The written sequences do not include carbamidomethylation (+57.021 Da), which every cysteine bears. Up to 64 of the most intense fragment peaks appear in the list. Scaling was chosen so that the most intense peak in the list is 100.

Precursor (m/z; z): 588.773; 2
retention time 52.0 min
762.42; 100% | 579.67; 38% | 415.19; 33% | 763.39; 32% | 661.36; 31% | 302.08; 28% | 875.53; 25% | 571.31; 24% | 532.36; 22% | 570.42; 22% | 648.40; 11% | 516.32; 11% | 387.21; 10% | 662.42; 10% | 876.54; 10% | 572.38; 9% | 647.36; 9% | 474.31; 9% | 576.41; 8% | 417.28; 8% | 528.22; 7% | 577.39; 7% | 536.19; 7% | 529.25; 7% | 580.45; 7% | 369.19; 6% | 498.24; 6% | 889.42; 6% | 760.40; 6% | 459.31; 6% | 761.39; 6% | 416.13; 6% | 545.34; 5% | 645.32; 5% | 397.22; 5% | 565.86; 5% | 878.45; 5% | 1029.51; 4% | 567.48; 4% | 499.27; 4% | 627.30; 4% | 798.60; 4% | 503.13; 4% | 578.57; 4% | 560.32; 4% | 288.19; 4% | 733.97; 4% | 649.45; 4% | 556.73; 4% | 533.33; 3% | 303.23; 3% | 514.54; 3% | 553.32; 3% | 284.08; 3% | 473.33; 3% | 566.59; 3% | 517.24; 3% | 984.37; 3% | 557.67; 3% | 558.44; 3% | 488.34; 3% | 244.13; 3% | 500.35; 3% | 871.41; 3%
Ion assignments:
y2: 288.19
y3: 417.28
y4: 532.36
y5: 661.36
y6: 762.42
y7: 875.53
b3: 302.08
b4: 415.19
b5: 516.32
b6: 645.32
b7: 760.40
b8: 889.42
b3-H2O: 284.08
b4-H2O: 397.22
b5-H2O: 498.24
b6-H2O: 627.30
b8-H2O: 871.41
b9-H2O: 984.37
a4: 387.21
prec-H2O++: 579.67
b4 isotope: 416.13
b5 isotope: 517.24
y4 isotope: 533.33
y5 isotope: 662.42
y6 isotope: 763.39
y7 isotope: 876.54
Peptide candidates:
1. N(deam)GEITEDELR, 98%
Modified residues: deamidation on N1
Theoretical neutral mass: 1175.5306 Da
Explained intensity: 65%
Bonds covered: 6 of 9
From protein: Ribosome-recycling factor (frr, A0A7V9Z4P4)
Protein's organism: Thermaerobacillus caldiproteolyticus
Measured neutral mass: 1175.531 Da

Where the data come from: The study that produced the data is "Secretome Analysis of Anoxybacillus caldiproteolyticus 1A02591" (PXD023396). Sample species: Thermaerobacillus caldiproteolyticus. The sample: strain: 1A02591; material: culture supernatant (secretome); medium: casein medium (0.3% casein, 0.2% yeast extract, artificial seawater, pH 7.5); time: 12 h growth at 55°C; extract: TCA/acetone precipitated proteins, trypsin digest; genome: JAEILW000000000. Protease for the digest: trypsin. Acquisition: CID on LTQ Orbitrap Elite. Fragment masses are of low resolution, good to about 0.5 m/z.